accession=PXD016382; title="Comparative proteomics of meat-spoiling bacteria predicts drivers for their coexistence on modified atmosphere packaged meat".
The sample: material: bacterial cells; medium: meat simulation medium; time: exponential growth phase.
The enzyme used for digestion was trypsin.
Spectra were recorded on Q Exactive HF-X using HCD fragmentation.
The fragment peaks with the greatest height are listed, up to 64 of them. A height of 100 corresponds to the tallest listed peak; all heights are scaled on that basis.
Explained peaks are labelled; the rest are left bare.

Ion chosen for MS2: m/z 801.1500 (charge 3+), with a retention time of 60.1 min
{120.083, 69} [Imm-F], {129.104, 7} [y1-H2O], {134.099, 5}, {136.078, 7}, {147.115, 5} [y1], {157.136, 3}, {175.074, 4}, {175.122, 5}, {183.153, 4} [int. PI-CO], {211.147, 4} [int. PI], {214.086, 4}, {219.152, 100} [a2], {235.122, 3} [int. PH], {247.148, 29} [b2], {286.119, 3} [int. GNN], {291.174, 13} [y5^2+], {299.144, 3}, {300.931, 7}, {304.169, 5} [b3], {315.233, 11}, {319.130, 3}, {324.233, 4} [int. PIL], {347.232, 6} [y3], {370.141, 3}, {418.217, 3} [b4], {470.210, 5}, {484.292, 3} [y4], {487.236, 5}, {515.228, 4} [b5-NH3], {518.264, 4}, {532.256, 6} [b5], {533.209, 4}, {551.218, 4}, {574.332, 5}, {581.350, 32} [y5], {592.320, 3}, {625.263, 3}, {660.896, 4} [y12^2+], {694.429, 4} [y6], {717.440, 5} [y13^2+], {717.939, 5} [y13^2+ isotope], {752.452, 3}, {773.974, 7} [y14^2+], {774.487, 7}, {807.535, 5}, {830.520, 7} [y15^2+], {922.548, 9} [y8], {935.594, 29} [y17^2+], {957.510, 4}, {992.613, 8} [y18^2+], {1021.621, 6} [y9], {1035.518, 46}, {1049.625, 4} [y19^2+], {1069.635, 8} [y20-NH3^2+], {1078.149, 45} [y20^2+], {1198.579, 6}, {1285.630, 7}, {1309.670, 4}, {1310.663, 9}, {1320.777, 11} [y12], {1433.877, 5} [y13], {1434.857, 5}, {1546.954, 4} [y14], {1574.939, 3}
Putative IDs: {"FVGNNPILLLGNKVDLLPHSLK": "near certain, 99%"}
Intensity explained: 71% | Cleavages seen: 15 of 21 | Protein: Potassium-dependent GTPase involved in ribosome 30S assembly (yqeH, A0A1D2KYZ3) | Position in protein: 94-115 | Precursor neutral mass: 2400.428 Da